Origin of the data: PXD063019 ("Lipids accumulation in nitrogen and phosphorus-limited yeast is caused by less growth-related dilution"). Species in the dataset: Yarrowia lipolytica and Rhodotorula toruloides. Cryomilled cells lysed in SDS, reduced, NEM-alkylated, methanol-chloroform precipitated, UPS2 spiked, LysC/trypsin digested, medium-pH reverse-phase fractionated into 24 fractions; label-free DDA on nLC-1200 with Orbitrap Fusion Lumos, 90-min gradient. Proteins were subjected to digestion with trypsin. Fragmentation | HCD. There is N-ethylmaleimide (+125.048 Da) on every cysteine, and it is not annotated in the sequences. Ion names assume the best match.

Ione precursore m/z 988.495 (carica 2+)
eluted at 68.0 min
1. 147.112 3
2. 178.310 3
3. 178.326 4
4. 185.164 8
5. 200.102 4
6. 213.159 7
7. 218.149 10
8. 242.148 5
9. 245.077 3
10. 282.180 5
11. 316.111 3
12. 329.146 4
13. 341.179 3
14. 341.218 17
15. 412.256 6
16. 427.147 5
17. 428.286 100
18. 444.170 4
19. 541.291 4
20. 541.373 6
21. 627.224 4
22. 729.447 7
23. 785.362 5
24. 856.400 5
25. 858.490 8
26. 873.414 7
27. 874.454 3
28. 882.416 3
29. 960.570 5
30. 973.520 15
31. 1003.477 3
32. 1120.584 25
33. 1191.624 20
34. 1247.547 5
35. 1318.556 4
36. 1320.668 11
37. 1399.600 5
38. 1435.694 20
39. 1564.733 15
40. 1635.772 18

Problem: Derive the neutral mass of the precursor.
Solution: 1974.975 Da. Working: subtract the proton mass 1.00728 from the m/z, then multiply by 2.

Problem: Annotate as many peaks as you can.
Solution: 147.112 (y1 +K), 218.149 (y2 +A), 428.286 (y4 +PL), 541.373 (y5 +I), 729.447 (y7 +ST), 858.490 (y8 +E), 973.520 (y9 +D), 1120.584 (y10 +F), 1191.624 (y11 +A), 1320.668 (y12 +E), 1435.694 (y13 +D), 1564.733 (y14 +E), 1635.772 (y15 +A), 882.416 (y16^2+ +Q), 213.159 (b2 +VL), 341.218 (b3 +Q), 412.256 (b4 +A), 541.291 (b5 +E), 785.362 (b7 +DE), 856.400 (b8 +A), 1003.477 (b9 +F), 1247.547 (b11 +DE), 873.414 (y16-18^2+), 185.164 (a2), 200.102 (internal-QA), 242.148 (internal-LQ), 245.077 (internal-ED), 282.180 (internal-PLA), 316.111 (internal-AED), 329.146 (internal-QAE), 444.170 (internal-QAED)

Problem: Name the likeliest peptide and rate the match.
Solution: VLQAEDEAFDESTIPLAK
Estimated confidence: confident, 99%

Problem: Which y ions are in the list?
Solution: y1, y2, y4, y5, y7, y8, y9, y10, y11, y12, y13, y14, y15 and y16.